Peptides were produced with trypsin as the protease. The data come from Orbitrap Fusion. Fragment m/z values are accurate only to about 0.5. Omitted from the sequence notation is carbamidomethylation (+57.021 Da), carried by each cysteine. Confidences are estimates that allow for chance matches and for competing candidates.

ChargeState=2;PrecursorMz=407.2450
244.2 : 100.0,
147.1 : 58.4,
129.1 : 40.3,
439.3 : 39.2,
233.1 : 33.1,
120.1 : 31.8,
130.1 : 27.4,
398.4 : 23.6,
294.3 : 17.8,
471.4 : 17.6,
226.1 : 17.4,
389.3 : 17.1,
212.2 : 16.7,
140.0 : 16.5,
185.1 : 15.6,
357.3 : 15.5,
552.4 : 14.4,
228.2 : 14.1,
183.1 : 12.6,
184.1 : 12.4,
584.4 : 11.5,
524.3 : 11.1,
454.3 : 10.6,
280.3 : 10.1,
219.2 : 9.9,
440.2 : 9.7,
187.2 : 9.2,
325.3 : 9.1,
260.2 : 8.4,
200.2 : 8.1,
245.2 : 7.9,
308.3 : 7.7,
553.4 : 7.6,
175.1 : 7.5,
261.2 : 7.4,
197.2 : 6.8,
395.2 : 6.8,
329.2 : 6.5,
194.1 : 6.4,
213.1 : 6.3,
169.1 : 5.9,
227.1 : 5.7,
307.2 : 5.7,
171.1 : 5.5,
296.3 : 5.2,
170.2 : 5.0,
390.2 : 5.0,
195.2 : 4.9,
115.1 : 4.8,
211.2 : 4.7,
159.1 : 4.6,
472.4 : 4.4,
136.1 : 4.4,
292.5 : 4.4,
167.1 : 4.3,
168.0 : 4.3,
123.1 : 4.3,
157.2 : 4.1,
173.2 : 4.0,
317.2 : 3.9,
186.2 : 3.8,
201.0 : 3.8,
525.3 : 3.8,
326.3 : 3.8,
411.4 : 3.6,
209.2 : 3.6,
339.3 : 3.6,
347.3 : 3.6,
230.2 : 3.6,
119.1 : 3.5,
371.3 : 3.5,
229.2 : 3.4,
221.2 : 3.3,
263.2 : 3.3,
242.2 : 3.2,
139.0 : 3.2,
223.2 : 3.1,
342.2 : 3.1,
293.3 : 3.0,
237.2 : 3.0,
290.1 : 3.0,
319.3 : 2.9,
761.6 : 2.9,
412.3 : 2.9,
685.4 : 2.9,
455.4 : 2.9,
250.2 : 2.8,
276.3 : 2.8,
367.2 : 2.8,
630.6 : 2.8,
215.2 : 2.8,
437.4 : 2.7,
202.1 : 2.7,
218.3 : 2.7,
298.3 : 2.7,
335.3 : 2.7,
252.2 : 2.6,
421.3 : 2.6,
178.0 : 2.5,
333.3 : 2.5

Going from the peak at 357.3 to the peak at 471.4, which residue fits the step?
Peak-to-peak difference 114.1; matches asparagine (N), residue mass 114.0.

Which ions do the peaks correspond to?
147.1 y1 +K | 244.2 y2 +P | 357.3 y3 +L | 471.4 y4 +N | 584.4 y5 +I | 685.4 y6 +T | 230.2 b2 +QT | 129.1 y1-H2O | 226.1 y2-H2O | 339.3 y3-H2O | 212.2 b2-H2O | 325.3 b3-H2O | 439.3 b4-H2O | 552.4 b5-H2O | 398.4 parent-H2O++ | 472.4 y4 isotope

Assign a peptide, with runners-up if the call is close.
QTINLPK
Confidence: 99%

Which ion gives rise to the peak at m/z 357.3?
Identity of m/z 357.3: y3 - the last 3 residues (LPK), charge 1+.